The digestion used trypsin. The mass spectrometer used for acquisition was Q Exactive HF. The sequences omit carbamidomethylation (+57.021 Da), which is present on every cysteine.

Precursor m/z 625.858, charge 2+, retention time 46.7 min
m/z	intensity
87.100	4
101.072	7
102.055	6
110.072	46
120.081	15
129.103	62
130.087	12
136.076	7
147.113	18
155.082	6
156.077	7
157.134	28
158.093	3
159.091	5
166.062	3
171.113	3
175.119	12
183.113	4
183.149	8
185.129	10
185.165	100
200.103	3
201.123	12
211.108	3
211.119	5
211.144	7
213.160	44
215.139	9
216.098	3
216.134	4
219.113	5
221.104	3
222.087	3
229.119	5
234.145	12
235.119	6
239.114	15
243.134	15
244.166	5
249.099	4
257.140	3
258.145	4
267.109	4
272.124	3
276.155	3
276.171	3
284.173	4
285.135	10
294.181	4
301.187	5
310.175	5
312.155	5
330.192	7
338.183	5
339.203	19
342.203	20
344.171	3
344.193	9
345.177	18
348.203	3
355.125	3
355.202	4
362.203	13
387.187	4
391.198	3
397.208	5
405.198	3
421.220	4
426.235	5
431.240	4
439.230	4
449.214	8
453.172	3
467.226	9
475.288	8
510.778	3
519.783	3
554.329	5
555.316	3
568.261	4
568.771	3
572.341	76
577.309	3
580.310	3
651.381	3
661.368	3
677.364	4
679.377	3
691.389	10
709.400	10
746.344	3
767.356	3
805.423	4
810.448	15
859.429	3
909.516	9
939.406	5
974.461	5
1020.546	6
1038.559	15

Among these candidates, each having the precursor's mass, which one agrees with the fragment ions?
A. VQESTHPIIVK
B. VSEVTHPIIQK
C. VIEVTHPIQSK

C
The matched b and y ions number 1 for A, 1 for B and 14 for C.

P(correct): 0.99
What each peak is: 101.072 (immonium Q), 102.055 (immonium E), 110.072 (immonium H), 129.103 (y1-H2O), 130.087 (y1-NH3), 147.113 (y1), 183.113 (internal VT-H2O), 183.149 (internal PI-CO), 185.165 (a2), 201.123 (internal VT), 211.108 (internal EV-H2O), 211.119 (internal TH-CO), 211.144 (internal PI), 213.160 (b2), 215.139 (internal IE-CO), 216.098 (internal QS), 216.134 (y2-H2O), 221.104 (internal TH-H2O), 229.119 (internal EV), 234.145 (y2), 235.119 (internal HP), 239.114 (internal TH), 243.134 (internal IE), 338.183 (internal VTH), 339.203 (internal PIQ), 342.203 (b3), 344.193 (y3-H2O), 345.177 (y3-NH3), 348.203 (internal HPI), 355.202 (y6++), 362.203 (y3), 426.235 (internal PIQS), 467.226 (internal EVTH), 475.288 (y4), 510.778 (y9-H2O++), 519.783 (y9++), 554.329 (y5-H2O), 555.316 (y5-NH3), 572.341 (y5), 651.381 (a6), 661.368 (b6-H2O), 679.377 (b6), 691.389 (y6-H2O), 709.400 (y6), 810.448 (y7), 909.516 (y8), 1020.546 (y9-H2O), 1038.559 (y9)
Probable co-eluting peptide: ALEGDAQYEEK, charge 2, m/z 626.79; its peaks: 185.129 (b2), 276.155 (y2), 405.198 (y3), 568.261 (y4), 767.356 (y6), 939.406 (y8)